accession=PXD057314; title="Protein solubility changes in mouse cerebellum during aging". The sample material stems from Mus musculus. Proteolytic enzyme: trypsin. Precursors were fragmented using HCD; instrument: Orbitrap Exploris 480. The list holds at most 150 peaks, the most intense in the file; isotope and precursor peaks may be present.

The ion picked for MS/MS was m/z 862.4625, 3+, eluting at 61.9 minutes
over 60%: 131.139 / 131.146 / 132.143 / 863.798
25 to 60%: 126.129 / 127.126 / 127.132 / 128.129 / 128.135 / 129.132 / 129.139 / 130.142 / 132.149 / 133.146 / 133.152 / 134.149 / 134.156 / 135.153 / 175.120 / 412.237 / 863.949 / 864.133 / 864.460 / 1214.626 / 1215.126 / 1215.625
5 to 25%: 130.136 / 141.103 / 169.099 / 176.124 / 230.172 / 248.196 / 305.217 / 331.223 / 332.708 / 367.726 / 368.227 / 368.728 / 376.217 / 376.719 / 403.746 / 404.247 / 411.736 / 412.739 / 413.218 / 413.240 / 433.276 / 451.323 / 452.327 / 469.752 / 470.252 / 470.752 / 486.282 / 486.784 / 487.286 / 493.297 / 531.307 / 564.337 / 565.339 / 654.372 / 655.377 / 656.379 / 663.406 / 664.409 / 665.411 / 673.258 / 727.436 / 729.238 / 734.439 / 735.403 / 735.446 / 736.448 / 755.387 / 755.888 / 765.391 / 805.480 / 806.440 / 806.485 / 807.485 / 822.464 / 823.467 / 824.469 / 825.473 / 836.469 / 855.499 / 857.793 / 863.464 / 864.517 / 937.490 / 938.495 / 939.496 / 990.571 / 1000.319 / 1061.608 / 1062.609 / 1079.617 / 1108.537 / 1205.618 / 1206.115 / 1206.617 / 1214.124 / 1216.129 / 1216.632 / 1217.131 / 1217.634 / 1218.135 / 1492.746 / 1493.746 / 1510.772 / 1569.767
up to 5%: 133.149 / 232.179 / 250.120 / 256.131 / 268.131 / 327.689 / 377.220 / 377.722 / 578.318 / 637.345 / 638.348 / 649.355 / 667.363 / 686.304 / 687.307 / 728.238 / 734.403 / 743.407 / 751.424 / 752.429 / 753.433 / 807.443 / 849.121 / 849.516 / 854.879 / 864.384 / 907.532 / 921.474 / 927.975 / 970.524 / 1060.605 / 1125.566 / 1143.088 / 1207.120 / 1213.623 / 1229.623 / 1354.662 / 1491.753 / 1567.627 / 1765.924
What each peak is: 126.129 tag reporter; 127.126 tag reporter; 127.132 tag reporter; 128.129 tag reporter; 128.135 tag reporter; 129.132 tag reporter; 129.139 tag reporter; 130.136 tag reporter; 130.142 tag reporter; 131.139 tag reporter; 131.146 tag reporter; 132.143 tag reporter; 132.149 tag reporter; 133.146 tag reporter; 133.149 tag reporter; 133.152 tag reporter; 134.149 tag reporter; 134.156 tag reporter; 135.153 tag reporter; 175.120 y1; 176.124 y1 iso1; 305.217 intact tag; 327.689 y5^2; 331.223 y2; 376.217 y6^2; 411.736 y7^2; 493.297 b2; 564.337 b3; 565.339 b3 iso1; 637.345 y5-NH3; 654.372 y5; 663.406 b4; 734.403 y6-NH3; 734.439 b5; 751.424 y6; 752.429 y6 iso1; 753.433 y6 iso2; 805.480 b6; 822.464 y7; 937.490 y8; 938.495 y8 iso1; 939.496 y8 iso2; 1060.605 b9-H2O
Possible peptides:
  (+304.21)-STAVAATTAPTSVADDAPPPERR	0.99
Modifications: a TMTpro tag on the N-terminus | Monoisotopic mass: 2584.3417 Da | Precursor error: +9.2 ppm | Bond coverage: 11 of 22 | Protein: CXXC-type zinc finger protein 5 (Cxxc5, Q91WA4) | Residues: 36-58 | Precursor neutral mass: 2584.366 Da | Order not fixed by the main ion series: S1-T2, T7-D15, P19-E21